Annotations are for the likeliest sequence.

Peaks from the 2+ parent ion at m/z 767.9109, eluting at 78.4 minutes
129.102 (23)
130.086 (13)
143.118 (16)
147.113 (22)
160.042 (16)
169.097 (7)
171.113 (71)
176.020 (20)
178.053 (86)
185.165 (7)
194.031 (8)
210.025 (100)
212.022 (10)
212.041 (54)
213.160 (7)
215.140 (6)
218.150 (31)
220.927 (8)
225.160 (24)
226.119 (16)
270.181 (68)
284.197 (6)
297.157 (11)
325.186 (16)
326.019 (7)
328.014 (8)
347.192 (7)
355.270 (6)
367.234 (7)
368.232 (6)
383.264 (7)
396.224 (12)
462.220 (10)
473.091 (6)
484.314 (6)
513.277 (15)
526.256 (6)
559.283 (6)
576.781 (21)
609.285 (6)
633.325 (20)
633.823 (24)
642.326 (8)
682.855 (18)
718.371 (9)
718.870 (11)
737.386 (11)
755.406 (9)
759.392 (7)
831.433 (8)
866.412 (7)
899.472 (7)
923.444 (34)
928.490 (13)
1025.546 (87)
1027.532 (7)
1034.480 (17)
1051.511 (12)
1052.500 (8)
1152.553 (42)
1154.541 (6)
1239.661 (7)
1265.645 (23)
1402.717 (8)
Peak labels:
| m/z | ion |
|---|---|
| 171.113 | b2 |
| 270.181 | b3 |
| 1152.553 | y10 |
| 923.444 | y8 |
| 218.150 | y2 |
| 633.823 | y11²⁺ 13C |
| 1265.645 | y11 |
| 129.102 | y1-H2O |
| 147.113 | y1 |
| 576.781 | y10²⁺ |
| 633.325 | y11²⁺ |
| 682.855 | y12²⁺ |
| 1034.480 | y9-NH3 |
| 143.118 | a2 |
| 130.086 | y1-NH3 |
| 1051.511 | y9 |
| 718.870 | y13²⁺ 13C |
| 737.386 | y6 |
| 462.220 | y4 |
| 718.371 | y13²⁺ |
| 213.160 | internal-VL |
| 347.192 | y3 |
| 185.165 | internal-VL-CO |
| 383.264 | b4 |
| 759.392 | prec-NH3²⁺ |
| 609.285 | y5 |
| 284.197 | internal-AVL |
| 484.314 | b5 |
| 355.270 | a4 |
| 215.140 | internal-LT |
| 526.256 | y9²⁺ |
Peptide candidates:
1. VAVLTQGEKFDEAK (prob. 99%)
Monoisotopic mass: 1533.8039 Da; Matched intensity: 48%; Cleavages seen: 12 of 13

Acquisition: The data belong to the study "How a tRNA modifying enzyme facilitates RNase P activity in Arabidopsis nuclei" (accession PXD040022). Species: Nicotiana benthamiana. The sample: material: leaves; extract: immunoprecipitation. Peptides were produced with trypsin as the protease. Measurements were performed with Q Exactive as the instrument.